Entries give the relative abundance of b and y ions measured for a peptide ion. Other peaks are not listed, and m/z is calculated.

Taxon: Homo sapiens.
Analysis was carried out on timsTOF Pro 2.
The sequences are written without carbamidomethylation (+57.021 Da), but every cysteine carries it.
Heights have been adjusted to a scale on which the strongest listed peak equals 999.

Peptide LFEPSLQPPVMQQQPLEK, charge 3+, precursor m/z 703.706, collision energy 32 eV
261.160 339 b2
276.155 479 y2
390.202 301 b3
435.738 732 y7²⁺
486.292 517 y4
487.255 198 b4
501.258 434 y8²⁺
574.287 431 b5
599.318 123 y10²⁺
614.351 643 y5
647.845 811 y11²⁺
687.371 595 b6
742.409 424 y6
815.430 564 b7
860.459 999 y15²⁺
870.468 476 y7
912.483 503 b8
1001.508 298 y8
1009.535 339 b9
1108.604 356 b10
1197.630 325 y10
1294.682 318 y11

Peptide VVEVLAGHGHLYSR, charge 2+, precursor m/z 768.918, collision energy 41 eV
262.151 647 y2
328.187 999 b3
425.214 485 y3
427.255 969 b4
538.298 395 y4
540.339 345 b5
611.376 312 b6
668.398 458 b7
675.357 468 y5
732.379 495 y6
805.457 33 b8
862.478 475 b9
869.438 315 y7
926.459 508 y8
997.496 183 y9
999.537 495 b10
1110.580 395 y10
1209.649 202 y11
1338.691 428 y12

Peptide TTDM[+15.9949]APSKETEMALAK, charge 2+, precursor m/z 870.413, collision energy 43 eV
218.150 632 y2
331.234 985 y3
533.312 999 y5
536.202 571 b5
1204.624 367 y11
1275.661 666 y12
1522.676 659 b14

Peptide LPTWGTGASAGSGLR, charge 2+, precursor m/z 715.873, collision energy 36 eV
312.192 757 b3
432.257 725 y4
489.278 650 y5
498.271 468 b4
555.293 527 b5
560.315 602 y6
647.347 389 y7
656.340 460 b6
718.384 119 y8
775.406 416 y9
876.453 500 y10
933.475 999 y11
1119.554 424 y12
1220.602 500 y13

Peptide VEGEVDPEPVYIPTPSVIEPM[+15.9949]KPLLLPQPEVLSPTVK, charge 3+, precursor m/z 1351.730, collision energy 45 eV
415.182 999 b4
514.251 585 b5
629.278 560 b6
855.373 652 b8
1307.757 378 y12
1327.642 384 b12
1420.841 67 y13

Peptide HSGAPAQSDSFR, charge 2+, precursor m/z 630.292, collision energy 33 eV
521.247 999 b6
611.278 984 y5
810.374 798 y7
907.427 842 y8
1035.485 753 y10
1085.465 939 b11
1122.517 425 y11

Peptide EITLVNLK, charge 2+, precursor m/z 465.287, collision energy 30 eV
260.197 177 y2
374.240 446 y3
473.308 623 y4
586.392 737 y5
687.440 999 y6
800.524 150 y7

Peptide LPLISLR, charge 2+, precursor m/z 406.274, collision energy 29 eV
211.144 187 b2
288.203 177 y2
324.228 188 b3
375.235 213 y3
488.319 723 y4
524.344 138 b5
601.403 999 y5
698.456 375 y6

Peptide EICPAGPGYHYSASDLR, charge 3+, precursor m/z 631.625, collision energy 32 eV
288.203 564 y2
403.165 171 b3
474.730 522 y8²⁺
561.299 322 y5
628.276 171 b6
633.299 554 y11²⁺
648.331 274 y6
661.810 999 y12²⁺
697.328 490 y13²⁺
745.822 693 b14²⁺
745.855 979 y14²⁺
811.394 877 y7
825.870 719 y15²⁺
948.453 658 y8

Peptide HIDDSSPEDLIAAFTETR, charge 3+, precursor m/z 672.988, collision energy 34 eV
327.166 511 y5²⁺
405.209 664 y3
441.185 994 b8²⁺
481.204 602 b4
498.699 550 b9²⁺
555.241 965 b10²⁺
568.236 846 b5
633.322 932 y11²⁺
647.302 559 b12²⁺
653.325 454 y5
655.268 363 b6
724.362 999 y6
795.400 621 y7
908.484 435 y8
996.391 659 b9
1109.475 315 b10

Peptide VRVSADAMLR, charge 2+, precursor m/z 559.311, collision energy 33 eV
288.203 75 y2
419.243 60 y3
490.281 95 y4
513.314 999 b5
605.308 262 y5
628.341 401 b6
830.419 51 b8
862.445 38 y8
943.503 43 b9

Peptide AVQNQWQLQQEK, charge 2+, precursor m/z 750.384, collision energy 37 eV
276.155 613 y2
413.214 793 b4
532.273 999 y4
541.273 819 b5
645.357 575 y5
773.415 484 y6
959.495 150 y7
968.495 519 b8
1087.553 600 y8
1224.612 244 b10